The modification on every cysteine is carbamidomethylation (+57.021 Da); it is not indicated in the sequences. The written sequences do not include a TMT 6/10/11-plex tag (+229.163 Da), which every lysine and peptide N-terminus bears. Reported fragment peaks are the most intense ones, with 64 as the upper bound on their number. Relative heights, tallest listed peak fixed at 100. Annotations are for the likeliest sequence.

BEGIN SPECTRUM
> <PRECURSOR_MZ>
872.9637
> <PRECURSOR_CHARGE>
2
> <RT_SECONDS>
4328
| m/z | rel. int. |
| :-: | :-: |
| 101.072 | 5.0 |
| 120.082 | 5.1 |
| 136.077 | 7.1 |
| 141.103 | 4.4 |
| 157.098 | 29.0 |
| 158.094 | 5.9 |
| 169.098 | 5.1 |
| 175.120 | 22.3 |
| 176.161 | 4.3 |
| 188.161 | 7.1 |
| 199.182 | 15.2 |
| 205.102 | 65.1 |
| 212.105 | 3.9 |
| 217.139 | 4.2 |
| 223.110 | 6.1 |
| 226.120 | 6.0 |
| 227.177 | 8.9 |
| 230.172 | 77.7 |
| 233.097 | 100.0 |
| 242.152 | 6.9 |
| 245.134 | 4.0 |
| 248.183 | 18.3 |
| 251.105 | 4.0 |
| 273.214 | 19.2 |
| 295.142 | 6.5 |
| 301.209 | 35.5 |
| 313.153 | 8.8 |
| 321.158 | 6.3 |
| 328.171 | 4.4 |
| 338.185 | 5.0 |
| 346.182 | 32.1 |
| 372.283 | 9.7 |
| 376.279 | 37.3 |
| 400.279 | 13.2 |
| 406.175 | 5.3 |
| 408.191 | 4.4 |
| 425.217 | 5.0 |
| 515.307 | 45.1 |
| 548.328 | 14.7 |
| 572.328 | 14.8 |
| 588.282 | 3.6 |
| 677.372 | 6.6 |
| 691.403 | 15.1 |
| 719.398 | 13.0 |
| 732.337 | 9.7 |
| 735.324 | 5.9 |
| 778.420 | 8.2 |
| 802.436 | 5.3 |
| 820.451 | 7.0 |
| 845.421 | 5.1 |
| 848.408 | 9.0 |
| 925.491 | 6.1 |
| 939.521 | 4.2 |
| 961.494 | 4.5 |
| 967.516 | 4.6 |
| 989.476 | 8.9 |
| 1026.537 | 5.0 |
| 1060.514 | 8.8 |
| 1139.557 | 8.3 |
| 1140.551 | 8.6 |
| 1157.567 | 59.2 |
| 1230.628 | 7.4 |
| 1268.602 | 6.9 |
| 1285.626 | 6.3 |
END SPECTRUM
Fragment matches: 120.082 Imm-F | 230.172 whole tag | 273.214 a1 | 301.209 b1 | 372.283 a2 | 376.279 y1 | 400.279 b2 | 515.307 b3 | 548.328 y3 | 572.328 b4 | 677.372 y4 | 691.403 a5 | 719.398 b5 | 778.420 y5 | 802.436 b6-H2O | 820.451 b6 | 925.491 y6 | 939.521 a7 | 967.516 b7 | 1026.537 y7 | 1230.628 y9
ID: AVDGFTFTEGDK
Match confidence: 99%
Theoretical neutral mass: 1743.9085 Da; Precursor mass error: +2.5 ppm; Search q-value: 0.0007; From protein: Neural cell adhesion molecule 2 (NCAM2, O15394); Protein's organism: Homo sapiens; Residues whose order the peaks leave open: G10-D11

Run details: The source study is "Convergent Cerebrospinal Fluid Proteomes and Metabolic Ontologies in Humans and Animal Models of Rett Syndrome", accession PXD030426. Species listed for the study: Homo sapiens and Rattus norvegicus. Peptides were generated by digestion with trypsin. Instrument: Orbitrap Fusion Lumos; fragmentation: HCD.